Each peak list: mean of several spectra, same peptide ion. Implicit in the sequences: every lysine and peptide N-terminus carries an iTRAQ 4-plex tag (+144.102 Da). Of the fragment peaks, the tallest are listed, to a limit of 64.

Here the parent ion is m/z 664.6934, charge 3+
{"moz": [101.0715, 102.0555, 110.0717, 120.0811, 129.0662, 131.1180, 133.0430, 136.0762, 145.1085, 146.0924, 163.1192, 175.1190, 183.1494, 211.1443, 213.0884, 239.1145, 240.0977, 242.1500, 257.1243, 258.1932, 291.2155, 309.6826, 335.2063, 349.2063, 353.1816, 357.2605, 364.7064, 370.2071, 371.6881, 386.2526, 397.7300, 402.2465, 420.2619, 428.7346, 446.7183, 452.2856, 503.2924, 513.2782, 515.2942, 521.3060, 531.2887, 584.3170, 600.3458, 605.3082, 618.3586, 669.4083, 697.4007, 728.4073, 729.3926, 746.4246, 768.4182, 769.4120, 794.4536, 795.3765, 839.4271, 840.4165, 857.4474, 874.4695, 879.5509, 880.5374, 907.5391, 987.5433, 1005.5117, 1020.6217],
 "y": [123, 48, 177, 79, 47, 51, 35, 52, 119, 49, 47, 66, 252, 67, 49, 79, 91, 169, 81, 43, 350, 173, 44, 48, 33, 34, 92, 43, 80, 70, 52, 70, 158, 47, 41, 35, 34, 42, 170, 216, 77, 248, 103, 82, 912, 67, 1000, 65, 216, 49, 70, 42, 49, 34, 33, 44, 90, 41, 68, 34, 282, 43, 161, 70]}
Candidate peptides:
1. LQES[Phospho]LPILQQPTEK: near certain
Monoisotopic mass: 1991.0584 Da | Backbone bonds with an ion: 11 of 13 | Protein match: Perilipin-3 (Plin3, Q9DBG5)
Explained peaks: b5-H3PO4 (697.4007), y4 (618.3586), y1 (291.2155), b7-H3PO4 (907.5391), internal LP-CO (183.1494), b4-H3PO4 (584.3170), y3 (521.3060), y5-NH3 (729.3926), y4^2 (309.6826), b3 (515.2942), internal LQ (242.1500), b7 (1005.5117), y2 (420.2619), Imm-Q (101.0715), whole tag (145.1085), y4-H2O (600.3458), y5-H2O^2 (364.7064), y6-NH3 (857.4474), internal QQ (257.1243), y2-H2O (402.2465), b8-H3PO4 (1020.6217), b2 (386.2526), internal LP (211.1443), y5-H2O (728.4073), y5 (746.4246), b6-H3PO4 (794.4536), Imm-E (102.0555), y6-H2O^2 (428.7346), internal LQQ (370.2071), b1 (258.1932), y6 (874.4695), internal PILQ (452.2856), y3-H2O (503.2924), b5 (795.3765)

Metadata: Taxon: Mus musculus. The experiment used HCD for fragmentation.